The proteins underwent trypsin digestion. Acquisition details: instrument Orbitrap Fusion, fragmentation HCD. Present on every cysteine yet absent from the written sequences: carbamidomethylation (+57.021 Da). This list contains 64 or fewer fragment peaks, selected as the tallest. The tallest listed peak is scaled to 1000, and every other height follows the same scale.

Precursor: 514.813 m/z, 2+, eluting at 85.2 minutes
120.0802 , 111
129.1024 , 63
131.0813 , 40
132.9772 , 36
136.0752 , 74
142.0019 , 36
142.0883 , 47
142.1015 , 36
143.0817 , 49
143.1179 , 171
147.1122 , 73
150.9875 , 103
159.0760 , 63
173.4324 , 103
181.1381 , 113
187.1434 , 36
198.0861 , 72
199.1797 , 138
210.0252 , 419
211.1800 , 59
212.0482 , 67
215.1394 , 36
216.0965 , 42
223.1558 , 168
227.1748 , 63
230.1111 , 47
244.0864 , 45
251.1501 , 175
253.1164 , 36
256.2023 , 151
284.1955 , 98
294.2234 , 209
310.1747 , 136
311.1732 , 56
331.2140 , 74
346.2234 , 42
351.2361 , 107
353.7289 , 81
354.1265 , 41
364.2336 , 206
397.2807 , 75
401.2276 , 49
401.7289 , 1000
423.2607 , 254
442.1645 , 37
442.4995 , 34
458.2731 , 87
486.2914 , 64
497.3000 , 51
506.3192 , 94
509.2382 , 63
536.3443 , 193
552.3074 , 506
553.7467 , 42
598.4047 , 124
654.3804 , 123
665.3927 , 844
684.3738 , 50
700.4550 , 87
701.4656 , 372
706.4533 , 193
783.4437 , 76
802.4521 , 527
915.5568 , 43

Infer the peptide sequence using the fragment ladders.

A neutral mass of 1027.611 Da follows from the precursor at m/z 514.813 with charge 2+.

y series, read from the C-terminus, beginning at water plus a proton (19.018):
y1 181.1381: +162.1203 = R(+6.02)
y2 294.2234: +113.0853 = L/I
y3 423.2607: +129.0373 = E
y4 552.3074: +129.0467 = E
y5 665.3927: +113.0853 = L/I
y6 802.4521: +137.0594 = H
Last y ion to MH+: 226.17 = a gap consistent with L/I + L/I

The b series goes from the N-terminus, and its starting value is a proton (1.007):
b2 227.1748: +226.1675 = a gap consistent with L/I + L/I
b3 364.2336: +137.0588 = H

Putting the steps together: [gap 226.1675]HLEELR[+6.0201]. This is not a full sequence. Mass does not tell L from I, so L stands for either.

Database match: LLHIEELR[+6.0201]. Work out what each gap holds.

LL accounts for the 226.1675 gap (calc. 226.168).
Its calculated mass is 1027.612 Da, and the precursor gives 1027.611.

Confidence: 0.99
Fragment ions:
mz,ion
401.7289,y6^2
665.3927,y5
802.4521,y6
552.3074,y4
423.2607,y3
294.2234,y2
364.2336,b3
251.1501,int LH
223.1558,int LH-CO
199.1797,a2
181.1381,y1
458.2731,y7^2
509.2382,int HIEE
227.1748,b2
346.2234,b3-H2O